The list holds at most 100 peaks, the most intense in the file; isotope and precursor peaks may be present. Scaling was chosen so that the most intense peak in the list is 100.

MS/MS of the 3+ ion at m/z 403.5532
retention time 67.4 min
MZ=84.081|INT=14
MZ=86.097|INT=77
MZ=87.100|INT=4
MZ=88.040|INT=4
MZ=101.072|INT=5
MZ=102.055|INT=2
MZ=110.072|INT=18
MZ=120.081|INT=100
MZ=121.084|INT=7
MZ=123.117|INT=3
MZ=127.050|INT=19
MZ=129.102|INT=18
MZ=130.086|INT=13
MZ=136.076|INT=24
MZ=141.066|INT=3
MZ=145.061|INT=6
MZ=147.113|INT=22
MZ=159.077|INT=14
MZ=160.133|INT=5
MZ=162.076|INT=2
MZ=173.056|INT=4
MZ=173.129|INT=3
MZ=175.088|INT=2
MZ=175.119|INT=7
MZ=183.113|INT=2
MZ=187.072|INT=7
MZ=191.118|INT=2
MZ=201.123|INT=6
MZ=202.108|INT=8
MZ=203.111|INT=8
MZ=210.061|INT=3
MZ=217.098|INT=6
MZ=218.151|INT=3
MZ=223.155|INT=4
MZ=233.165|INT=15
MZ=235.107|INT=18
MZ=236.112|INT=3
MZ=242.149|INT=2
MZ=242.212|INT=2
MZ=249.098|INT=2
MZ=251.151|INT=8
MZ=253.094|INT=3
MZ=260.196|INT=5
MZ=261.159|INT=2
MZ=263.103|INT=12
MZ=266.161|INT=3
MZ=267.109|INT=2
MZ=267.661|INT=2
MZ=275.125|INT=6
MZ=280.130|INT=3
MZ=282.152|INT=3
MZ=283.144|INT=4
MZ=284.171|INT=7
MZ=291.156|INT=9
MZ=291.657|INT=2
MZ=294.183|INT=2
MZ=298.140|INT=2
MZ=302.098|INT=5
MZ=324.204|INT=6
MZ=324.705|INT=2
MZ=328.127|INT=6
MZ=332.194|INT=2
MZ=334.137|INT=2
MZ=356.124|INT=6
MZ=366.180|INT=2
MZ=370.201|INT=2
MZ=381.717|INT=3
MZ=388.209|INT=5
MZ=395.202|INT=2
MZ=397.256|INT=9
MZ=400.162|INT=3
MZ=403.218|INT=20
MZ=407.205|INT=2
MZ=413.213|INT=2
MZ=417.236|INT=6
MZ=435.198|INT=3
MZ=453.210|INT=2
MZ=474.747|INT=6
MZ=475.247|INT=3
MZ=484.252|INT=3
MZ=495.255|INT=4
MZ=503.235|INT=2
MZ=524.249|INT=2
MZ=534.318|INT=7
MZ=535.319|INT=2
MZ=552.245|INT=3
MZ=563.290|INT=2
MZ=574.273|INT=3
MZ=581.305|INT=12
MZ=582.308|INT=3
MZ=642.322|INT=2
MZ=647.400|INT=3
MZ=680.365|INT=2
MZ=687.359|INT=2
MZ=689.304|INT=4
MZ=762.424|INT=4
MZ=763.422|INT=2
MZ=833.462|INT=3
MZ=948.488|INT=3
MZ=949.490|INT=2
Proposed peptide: LFDADLHHIK (0.99)
Theoretical neutral mass: 1207.6350 Da
Precursor mass error: +2.3 ppm
Share of listed intensity explained: 63%
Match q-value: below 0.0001
Organism: Caenorhabditis elegans
What each peak is: 147.113: y1 +K | 260.196: y2 +I | 397.256: y3 +H | 534.318: y4 +H | 267.661: y4++ | 647.400: y5 +L | 324.204: y5++ | 762.424: y6 +D | 381.717: y6++ | 833.462: y7 +A | 417.236: y7++ | 948.488: y8 +D | 474.747: y8++ | 261.159: b2 +LF | 129.102: y1-H2O | 130.086: y1-NH3 | 233.165: a2 | 159.077: internal-DA-CO | 187.072: internal-DA | 223.155: internal-LH-CO | 235.107: internal-FD-CO | 251.151: internal-LH | 263.103: internal-FD | 275.125: internal-HH | 302.098: internal-DAD | 366.180: internal-DLH | 388.209: internal-LHH | 503.235: internal-DLHH | 84.081: imm K-NH3 | 86.097: imm L/I | 88.040: imm D | 110.072: imm H | 120.081: imm F | 87.100: imm L/I isotope | 121.084: imm F isotope | 236.112: internal-FD-CO isotope | 324.705: y5++ isotope | 475.247: y8++ isotope | 535.319: y4 isotope | 763.422: y6 isotope | 949.490: y8 isotope

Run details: The study covers Caenorhabditis elegans and Homo sapiens. Digestion of the proteins employed trypsin. The mass spectrometer used was Q Exactive HF, with HCD as the fragmentation method.